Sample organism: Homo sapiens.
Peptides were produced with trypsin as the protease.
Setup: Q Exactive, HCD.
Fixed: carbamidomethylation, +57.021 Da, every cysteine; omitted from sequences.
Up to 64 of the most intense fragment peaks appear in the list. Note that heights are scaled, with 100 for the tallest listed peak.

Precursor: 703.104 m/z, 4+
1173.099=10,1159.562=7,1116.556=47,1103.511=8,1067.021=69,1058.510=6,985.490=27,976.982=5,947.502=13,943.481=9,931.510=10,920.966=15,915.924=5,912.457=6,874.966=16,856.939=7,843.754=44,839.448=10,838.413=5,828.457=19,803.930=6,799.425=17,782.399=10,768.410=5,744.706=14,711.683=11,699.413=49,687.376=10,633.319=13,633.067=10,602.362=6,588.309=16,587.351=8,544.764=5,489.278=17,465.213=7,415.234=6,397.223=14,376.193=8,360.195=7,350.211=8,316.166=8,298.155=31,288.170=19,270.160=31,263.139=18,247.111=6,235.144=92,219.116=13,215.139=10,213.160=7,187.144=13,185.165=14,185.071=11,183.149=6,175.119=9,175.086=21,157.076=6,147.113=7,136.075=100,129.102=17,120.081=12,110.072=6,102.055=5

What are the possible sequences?
#1 YVW[Oxidation]LVYEQDRPLKCDEPILSNR, probability 90%

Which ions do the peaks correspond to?
136.075 imm Y; 235.144 a2; 1067.021 y17++; 699.413 y6; 1116.556 y18++; 985.490 y16++; 288.170 W[Oxidation]L-CO internal; 828.457 y7; 263.139 b2; 489.278 y4; 799.425 y13++; 920.966 y15++; 744.706 y18+++; 185.165 LV-CO internal; 711.683 y17+++; 1173.099 y19++; 782.399 y19+++; 943.481 y8; 175.119 y1; 316.166 W[Oxidation]L internal; 350.211 y6++; 376.193 y3; 1103.511 y9; 213.160 LV internal; 465.213 b3; 856.939 y14++; 415.234 VW[Oxidation]L internal; 602.362 y5; 1058.510 y17-NH3++; 912.457 y15-NH3++; 976.982 y16-NH3++; 102.055 imm E

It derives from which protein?
Phosphatidylethanolamine-binding protein 1 (PEBP1, P30086), residues 120 to 141.

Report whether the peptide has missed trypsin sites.
Missed after K13; count 1.

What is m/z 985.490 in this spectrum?
m/z 985.490 = y16++; the last 16 residues (EQDRPLKCDEPILSNR), charge 2+.

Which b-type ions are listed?
b2 and b3.